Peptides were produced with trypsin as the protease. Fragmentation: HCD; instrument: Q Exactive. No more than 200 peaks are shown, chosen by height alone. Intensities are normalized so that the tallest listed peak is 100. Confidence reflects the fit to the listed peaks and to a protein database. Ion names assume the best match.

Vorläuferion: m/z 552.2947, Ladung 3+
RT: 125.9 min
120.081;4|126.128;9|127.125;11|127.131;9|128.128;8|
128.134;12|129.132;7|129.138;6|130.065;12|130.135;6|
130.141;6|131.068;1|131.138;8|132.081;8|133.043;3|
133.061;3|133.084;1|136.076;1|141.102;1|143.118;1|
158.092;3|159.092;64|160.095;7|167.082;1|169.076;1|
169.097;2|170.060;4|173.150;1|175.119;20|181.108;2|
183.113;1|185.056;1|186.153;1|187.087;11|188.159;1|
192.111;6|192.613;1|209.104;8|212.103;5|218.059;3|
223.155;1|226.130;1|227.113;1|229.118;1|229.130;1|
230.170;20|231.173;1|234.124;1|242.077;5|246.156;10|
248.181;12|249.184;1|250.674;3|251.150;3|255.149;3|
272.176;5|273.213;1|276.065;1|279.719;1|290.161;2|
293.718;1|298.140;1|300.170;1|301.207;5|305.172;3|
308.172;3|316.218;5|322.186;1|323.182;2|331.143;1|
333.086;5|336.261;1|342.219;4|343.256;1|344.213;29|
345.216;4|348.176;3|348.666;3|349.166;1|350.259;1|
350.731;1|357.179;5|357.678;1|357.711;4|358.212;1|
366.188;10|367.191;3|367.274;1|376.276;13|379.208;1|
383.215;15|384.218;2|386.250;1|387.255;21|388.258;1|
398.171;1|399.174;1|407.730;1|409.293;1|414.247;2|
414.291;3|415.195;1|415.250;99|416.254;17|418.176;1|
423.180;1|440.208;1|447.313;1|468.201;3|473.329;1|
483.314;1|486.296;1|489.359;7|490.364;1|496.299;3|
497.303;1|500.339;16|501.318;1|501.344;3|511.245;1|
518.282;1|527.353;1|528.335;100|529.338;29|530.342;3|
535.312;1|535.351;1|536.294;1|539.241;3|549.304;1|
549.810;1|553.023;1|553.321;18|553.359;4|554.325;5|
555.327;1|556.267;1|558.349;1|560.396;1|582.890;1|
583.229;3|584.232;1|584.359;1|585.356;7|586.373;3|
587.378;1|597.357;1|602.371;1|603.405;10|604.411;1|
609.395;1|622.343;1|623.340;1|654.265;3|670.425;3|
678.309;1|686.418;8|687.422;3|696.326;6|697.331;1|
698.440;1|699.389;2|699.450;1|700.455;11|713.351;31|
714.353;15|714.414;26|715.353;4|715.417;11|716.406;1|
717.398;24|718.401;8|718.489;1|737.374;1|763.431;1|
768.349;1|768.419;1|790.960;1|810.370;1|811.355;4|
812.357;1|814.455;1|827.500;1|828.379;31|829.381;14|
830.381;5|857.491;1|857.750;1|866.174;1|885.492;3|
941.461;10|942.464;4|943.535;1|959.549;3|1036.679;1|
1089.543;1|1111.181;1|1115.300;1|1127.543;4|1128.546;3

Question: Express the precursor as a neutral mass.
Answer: Multiplying (m/z − 1.00728) by 3 gives a neutral mass of 1653.862 Da.

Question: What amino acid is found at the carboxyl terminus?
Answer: R (arginine).

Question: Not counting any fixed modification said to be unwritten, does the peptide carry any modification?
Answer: Yes, modified as follows: a TMT 6/10/11-plex tag on the N-terminus and carbamidomethylation on C7.

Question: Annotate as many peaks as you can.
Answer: 175.12 is y1 +R | 246.16 is y2 +A | 383.22 is y3 +H | 192.11 is y3(2+) | 496.30 is y4 +I | 713.35 is y6 +C(cam)G | 357.18 is y6(2+) | 828.38 is y7 +D | 941.46 is y8 +I | 1127.54 is y9 +W | 344.21 is b1 +(tmt)-N | 415.25 is b2 +A | 528.34 is b3 +I | 714.41 is b4 +W | 827.50 is b5 +I | 158.09 is y1-NH3 | 229.13 is y2-NH3 | 366.19 is y3-NH3 | 536.29 is y5-NH3 | 696.33 is y6-NH3 | 348.67 is y6-NH3(2+) | 810.37 is y7-H2O | 811.36 is y7-NH3 | 316.22 is a1 | 387.26 is a2 | 500.34 is a3 | 686.42 is a4 | 181.11 is int. HA-CO | 209.10 is int. HA | 218.06 is int. C(cam)G | 223.16 is int. IH-CO | 229.12 is int. ID | 251.15 is int. IH | 272.18 is int. IW-CO | 276.07 is int. DC(cam) | 300.17 is int. IW | 308.17 is int. GIH | 322.19 is int. IHA | 331.14 is int. C(cam)GI | 333.09 is int. DC(cam)G | 379.21 is int. GIHA | 415.20 is int. WID | 468.20 is int. C(cam)GIH | 133.04 is immonium C(cam) | 159.09 is immonium W | 230.17 is whole tag | 126.13 is reporter ion | 127.13 is reporter ion | 127.13 is reporter ion | 128.13 is reporter ion | 128.13 is reporter ion | 129.13 is reporter ion | 129.14 is reporter ion | 130.14 is reporter ion | 130.14 is reporter ion | 131.14 is reporter ion | 160.10 is immonium W M+1 | 192.61 is y3(2+) M+1 | 231.17 is whole tag M+1 | 345.22 is b1 M+1 | 349.17 is y6-NH3(2+) M+1 | 357.68 is y6(2+) M+1 | 367.19 is y3-NH3 M+1 | 384.22 is y3 M+1 | 388.26 is a2 M+1 | 416.25 is b2 M+1 | 497.30 is y4 M+1 | 501.34 is a3 M+1 | 529.34 is b3 M+1 | 530.34 is b3 M+2 | 687.42 is a4 M+1 | 697.33 is y6-NH3 M+1 | 714.35 is y6 M+1 | 715.35 is y6 M+2 | 715.42 is b4 M+1 | 812.36 is y7-NH3 M+1 | 829.38 is y7 M+1 | 830.38 is y7 M+2 | 942.46 is y8 M+1 | 1128.55 is y9 M+1

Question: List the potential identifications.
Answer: (tmt)-NAIWIDC(cam)GIHAR [confident, 99%]

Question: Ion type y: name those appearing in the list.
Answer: y1, y2, y3, y4, y6, y7, y8 and y9.

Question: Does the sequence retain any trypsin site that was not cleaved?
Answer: No missed sites.